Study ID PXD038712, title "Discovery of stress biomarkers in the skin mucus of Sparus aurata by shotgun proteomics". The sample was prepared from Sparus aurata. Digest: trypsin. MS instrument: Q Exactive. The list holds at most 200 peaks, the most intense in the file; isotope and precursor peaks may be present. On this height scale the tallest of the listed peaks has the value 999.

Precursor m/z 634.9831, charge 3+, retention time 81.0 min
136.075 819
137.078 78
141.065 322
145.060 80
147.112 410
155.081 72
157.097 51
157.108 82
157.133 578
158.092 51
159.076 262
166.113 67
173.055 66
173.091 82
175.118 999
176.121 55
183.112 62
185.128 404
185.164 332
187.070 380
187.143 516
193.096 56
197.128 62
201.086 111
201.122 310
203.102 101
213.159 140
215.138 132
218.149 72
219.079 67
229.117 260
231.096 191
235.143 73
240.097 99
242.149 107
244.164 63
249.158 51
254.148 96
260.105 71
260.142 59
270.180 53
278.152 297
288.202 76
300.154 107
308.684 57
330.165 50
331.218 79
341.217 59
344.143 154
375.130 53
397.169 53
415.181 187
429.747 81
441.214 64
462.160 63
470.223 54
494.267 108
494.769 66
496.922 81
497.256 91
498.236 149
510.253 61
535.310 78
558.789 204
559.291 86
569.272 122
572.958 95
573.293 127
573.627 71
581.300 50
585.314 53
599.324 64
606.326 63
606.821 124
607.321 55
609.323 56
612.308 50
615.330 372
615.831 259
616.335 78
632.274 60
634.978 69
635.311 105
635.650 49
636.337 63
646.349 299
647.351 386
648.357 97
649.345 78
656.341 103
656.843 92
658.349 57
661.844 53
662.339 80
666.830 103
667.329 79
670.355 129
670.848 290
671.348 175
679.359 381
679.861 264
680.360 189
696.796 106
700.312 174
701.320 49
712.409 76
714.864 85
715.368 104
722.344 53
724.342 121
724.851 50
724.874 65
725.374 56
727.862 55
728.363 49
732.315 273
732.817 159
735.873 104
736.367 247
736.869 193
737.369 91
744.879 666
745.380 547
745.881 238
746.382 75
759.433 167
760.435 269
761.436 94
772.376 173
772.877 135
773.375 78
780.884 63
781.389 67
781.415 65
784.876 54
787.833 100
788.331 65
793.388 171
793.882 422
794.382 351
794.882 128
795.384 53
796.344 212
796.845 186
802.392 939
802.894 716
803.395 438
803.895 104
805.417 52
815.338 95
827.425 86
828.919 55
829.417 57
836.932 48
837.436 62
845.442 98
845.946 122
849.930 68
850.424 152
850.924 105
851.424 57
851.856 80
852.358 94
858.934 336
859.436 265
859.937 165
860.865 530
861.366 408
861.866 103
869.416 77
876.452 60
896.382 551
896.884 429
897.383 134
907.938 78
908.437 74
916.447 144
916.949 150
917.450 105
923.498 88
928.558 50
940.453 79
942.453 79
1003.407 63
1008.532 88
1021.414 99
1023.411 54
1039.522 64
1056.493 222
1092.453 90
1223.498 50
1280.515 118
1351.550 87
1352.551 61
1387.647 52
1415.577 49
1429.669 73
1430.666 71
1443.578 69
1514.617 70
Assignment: ADLDMQLEELERERR, probability 0.99
Modifications: none; Molecular formula: C77H131N25O29S; Calculated mass: 1901.9265 Da; Matched intensity: 44%; Bonds covered: 13 of 14; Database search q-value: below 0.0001; From protein: Periplakin (PPL, A0A671V0I1); Position in protein: 1398-1412; Organism: Sparus aurata; Neutral mass: 1901.927 Da; Stretches of unproven order: L10-E11
Ion assignments:
157.11 y1-H2O
158.09 y1-NH3
159.08 a2
166.11 y2²⁺
175.12 y1
176.12 y1 iso1
187.07 b2
300.15 b3
308.68 y4²⁺
331.22 y2
344.14 DLD internal
375.13 DMQ internal
397.17 b4-H2O
415.18 b4
429.75 y6²⁺
494.27 y7²⁺
494.77 y7²⁺ iso1
558.79 y8²⁺
559.29 y8²⁺ iso1
572.96 y13³⁺
573.29 y13³⁺ iso1
573.63 y13³⁺ iso2
606.33 y9-H2O²⁺
606.82 y9-NH3²⁺
607.32 y9-NH3²⁺ iso1
615.33 y9²⁺
615.83 y9²⁺ iso1
616.34 y9²⁺ iso2
634.98 precursor³⁺
635.31 precursor³⁺ iso1
635.65 precursor³⁺ iso2
670.36 y10-H2O²⁺
670.85 y10-NH3²⁺
671.35 y10-NH3²⁺ iso1
679.36 y10²⁺
679.86 y10²⁺ iso1
680.36 y10²⁺ iso2
722.34 b12²⁺
735.87 y11-H2O²⁺
736.37 y11-NH3²⁺
736.87 y11-NH3²⁺ iso1
737.37 y11-NH3²⁺ iso2
744.88 y11²⁺
745.38 y11²⁺ iso1
745.88 y11²⁺ iso2
746.38 y11²⁺ iso3
793.39 y12-H2O²⁺
793.88 y12-NH3²⁺
794.38 y12-NH3²⁺ iso1
794.88 y12-NH3²⁺ iso2
795.38 y12-NH3²⁺ iso3
802.39 y12²⁺
802.89 y12²⁺ iso1
803.40 y12²⁺ iso2
803.90 y12²⁺ iso3
849.93 y13-H2O²⁺
850.42 y13-NH3²⁺
850.92 y13-NH3²⁺ iso1
851.42 y13-NH3²⁺ iso2
858.93 y13²⁺
859.44 y13²⁺ iso1
859.94 y13²⁺ iso2
907.94 y14-NH3²⁺
908.44 y14-NH3²⁺ iso1
916.45 y14²⁺
916.95 y14²⁺ iso1
917.45 y14²⁺ iso2
Probably mixed in: LAEQAERYEDMAGYMK (3+), giving y1 147.11, b2 185.13, y2 278.15, y3 441.21, y4 498.24, y5 569.27, y6 700.31, y7 815.34